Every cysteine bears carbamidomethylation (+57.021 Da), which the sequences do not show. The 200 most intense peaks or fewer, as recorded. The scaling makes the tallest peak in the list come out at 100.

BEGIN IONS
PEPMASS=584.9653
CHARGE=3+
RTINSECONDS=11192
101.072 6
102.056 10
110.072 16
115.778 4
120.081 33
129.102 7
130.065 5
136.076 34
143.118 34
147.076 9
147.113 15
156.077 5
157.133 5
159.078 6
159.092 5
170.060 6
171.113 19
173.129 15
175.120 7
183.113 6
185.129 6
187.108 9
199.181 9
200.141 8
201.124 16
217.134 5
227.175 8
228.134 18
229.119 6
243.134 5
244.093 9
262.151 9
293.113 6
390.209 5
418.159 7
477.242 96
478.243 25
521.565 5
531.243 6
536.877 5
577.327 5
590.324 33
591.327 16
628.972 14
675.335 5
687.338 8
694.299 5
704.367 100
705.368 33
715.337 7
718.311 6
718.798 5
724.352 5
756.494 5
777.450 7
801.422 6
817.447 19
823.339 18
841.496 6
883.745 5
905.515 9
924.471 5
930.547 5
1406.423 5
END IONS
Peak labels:
175.120 → y1
262.151 → y2
390.209 → y3
477.242 → y4
590.324 → y5
704.367 → y6
817.447 → y7
930.547 → y8
418.159 → b4
531.243 → b5
694.299 → b6
823.339 → b7
687.338 → y6-NH3
147.076 → a2
173.129 → internal IS-CO
183.113 → internal IS-H2O
199.181 → internal LL-CO
200.141 → internal LN-CO
201.124 → internal IS
227.175 → internal LL
228.134 → internal LN
243.134 → internal EL
244.093 → internal DQ
293.113 → internal YE
101.072 → immonium Q
102.056 → immonium E
136.076 → immonium Y
478.243 → y4 isotope
591.327 → y5 isotope
705.368 → y6 isotope
Best match: SSDQLYELLNISQSR (99%)
Formula: C74H121N21O28; Mass error: +2.9 ppm; Backbone bonds with an ion: 11 of 14; Protein match: B-cell scaffold protein with ankyrin repeats (BANK1, Q8NDB2); Location: 120-134; Measured neutral mass: 1751.874 Da; Order taken from the database: S1-Q4

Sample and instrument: Origin (species): Homo sapiens. Sample conditions: material: formalin-fixed paraffin-embedded tumor tissue; clinical group: diffuse large B-cell lymphoma; mixed: patient tumor and super-SILAC cell line standard; extract: tryptic peptides, strong anion exchange fractionation. Protease for the digest: trypsin. Fragmented using HCD.